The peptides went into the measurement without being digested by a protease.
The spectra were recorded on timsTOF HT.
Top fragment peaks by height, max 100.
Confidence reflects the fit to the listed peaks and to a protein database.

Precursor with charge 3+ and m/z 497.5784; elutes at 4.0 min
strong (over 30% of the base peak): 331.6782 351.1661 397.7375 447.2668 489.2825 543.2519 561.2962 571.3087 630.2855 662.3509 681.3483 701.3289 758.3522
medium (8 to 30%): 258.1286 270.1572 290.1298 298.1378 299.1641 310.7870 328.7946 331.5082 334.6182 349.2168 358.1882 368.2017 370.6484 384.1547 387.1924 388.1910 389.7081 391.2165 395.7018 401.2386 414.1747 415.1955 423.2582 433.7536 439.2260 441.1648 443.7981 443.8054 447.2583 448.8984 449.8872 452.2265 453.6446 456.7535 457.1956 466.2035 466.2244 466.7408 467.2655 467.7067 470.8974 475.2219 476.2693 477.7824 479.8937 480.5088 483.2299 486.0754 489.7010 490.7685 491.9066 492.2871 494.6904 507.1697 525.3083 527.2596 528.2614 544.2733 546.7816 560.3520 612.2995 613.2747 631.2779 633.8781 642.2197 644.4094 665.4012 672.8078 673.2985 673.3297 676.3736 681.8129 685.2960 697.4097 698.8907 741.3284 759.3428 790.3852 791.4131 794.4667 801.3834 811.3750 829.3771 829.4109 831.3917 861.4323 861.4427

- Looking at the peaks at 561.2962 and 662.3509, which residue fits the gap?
  Between the peaks lies a gap of 101.0547, matching threonine (T), for which the residue mass is 101.0477.

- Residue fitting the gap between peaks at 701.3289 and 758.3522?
  The observed gap, 57.0233, agrees with the residue mass of glycine (G), 57.0215.

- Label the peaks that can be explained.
  447.26 y4
561.30 y5
662.35 y6
331.68 y6 2+
395.70 y8 2+
861.44 y9
681.35 y13 2+
415.20 b3
543.25 b4
630.29 b5
701.33 b6
351.17 b6 2+
758.35 b7
829.38 b8
672.81 b13 2+
544.27 y5-NH3
358.19 y7-H2O 2+
466.22 y10-NH3 2+
741.33 b7-NH3
811.38 b8-H2O
457.20 b9-NH3 2+
387.19 a3
673.33 a6
801.38 a8
491.91 prec-NH3 3+

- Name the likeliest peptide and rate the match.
  (ac)-SERQSAGATNGKDK
Assignment confidence: high

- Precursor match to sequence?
  Since the calculated m/z is 497.5780, the error works out to +0.9 ppm.